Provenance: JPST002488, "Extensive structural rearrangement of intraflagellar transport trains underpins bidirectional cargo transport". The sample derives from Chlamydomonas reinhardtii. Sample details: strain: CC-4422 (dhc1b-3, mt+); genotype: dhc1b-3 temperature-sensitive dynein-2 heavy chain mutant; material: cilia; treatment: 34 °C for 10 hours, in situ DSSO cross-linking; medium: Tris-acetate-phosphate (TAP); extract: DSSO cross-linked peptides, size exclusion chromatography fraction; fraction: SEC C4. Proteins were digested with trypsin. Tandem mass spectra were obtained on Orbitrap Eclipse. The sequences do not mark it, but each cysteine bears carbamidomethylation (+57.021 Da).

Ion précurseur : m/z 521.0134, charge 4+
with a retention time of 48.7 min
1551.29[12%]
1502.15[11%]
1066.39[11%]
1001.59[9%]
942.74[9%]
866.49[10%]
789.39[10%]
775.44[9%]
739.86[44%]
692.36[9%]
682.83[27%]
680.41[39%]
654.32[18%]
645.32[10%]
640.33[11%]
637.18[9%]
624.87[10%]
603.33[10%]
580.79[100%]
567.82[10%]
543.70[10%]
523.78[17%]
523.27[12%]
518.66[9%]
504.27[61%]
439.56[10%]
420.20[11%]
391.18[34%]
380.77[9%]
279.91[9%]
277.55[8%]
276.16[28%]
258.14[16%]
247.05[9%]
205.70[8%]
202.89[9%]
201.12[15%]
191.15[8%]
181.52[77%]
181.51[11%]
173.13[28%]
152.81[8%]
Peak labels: y2 = 276.16; y3 = 391.18; y4 = 504.27; y5 = 603.33; b9++ = 523.27; b10++ = 580.79; b11++ = 654.32; b12++ = 682.83; b13++ = 739.86; b14++ = 789.39; y2-H2O = 258.14; b11-H2O++ = 645.32
Candidates: {"KQDLARFDADFGNVLDEK": "90%"}
Modifications: none
Formula: C91H141N25O31
Precursor error: +0.9 ppm
Protein: Cilia- and flagella-associated protein 263 (CHLRE_17g717150v5, A0A2K3CQ22)
Residues: 288-305
Observed mass: 2080.024 Da